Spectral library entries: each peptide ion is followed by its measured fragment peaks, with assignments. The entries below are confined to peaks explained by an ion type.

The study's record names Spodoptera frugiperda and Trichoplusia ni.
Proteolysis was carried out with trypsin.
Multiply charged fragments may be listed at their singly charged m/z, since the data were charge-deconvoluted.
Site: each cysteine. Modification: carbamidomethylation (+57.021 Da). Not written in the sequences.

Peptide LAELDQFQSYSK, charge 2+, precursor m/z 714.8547
120.081 56 imm F
129.102 155 y1-H2O
130.086 98 y1-NH3
136.076 57 imm Y
147.113 177 y1
157.134 787 a2
173.092 81 internal AE-CO
185.129 999 b2
198.088 24 internal QS-H2O
201.087 240 internal AE
201.123 27 internal LD-CO
215.139 178 internal EL-CO
216.099 37 internal QS
216.134 60 y2-H2O
223.108 29 internal SY-CO
225.123 86 internal EL-H2O
229.118 43 internal LD
234.145 278 y2
243.134 83 internal EL
244.093 229 internal DQ
251.103 40 internal SY
276.135 107 internal QF
286.176 69 a3
296.161 21 b3-H2O
314.171 441 b3
340.151 99 internal ELD-H2O
345.154 37 internal FQS-H2O
357.177 100 internal LDQ
358.158 32 internal ELD
363.167 47 internal FQS
391.161 67 internal DQF
397.208 164 y3
404.192 32 internal QFQ
429.200 29 internal AELD
466.231 20 y4-H2O
484.240 377 y4
504.246 35 internal LDQF
519.220 29 internal DQFQ
595.273 139 y5-NH3
612.299 190 y5
742.344 29 y6-NH3
759.367 318 y6
869.416 62 y7-H2O
870.399 180 y7-NH3
887.426 163 y7
984.442 22 y8-H2O
985.427 52 y8-NH3
1002.453 406 y8
1115.536 197 y9
1226.566 62 y10-H2O
1244.580 119 y10
1315.618 77 y11
Reliability: 0.99